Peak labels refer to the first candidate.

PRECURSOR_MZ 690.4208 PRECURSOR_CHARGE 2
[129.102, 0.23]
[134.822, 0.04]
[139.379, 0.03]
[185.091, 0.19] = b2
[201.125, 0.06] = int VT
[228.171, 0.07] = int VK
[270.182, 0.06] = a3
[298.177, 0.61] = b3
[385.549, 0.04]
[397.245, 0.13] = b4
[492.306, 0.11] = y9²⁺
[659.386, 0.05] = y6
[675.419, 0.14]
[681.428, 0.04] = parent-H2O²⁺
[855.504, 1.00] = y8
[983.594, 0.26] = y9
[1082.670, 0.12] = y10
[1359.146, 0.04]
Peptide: (+26)-SALVKPVTINVGR (tentative)
Precursor neutral mass: 1378.827 Da

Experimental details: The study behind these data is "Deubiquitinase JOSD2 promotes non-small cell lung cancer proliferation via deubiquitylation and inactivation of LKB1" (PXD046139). Organism of origin: Homo sapiens. Sample conditions: material: cell lysate affinity pull-down. Enzyme used for proteolysis: trypsin. Fragmentation by HCD; spectra measured on Q Exactive Plus.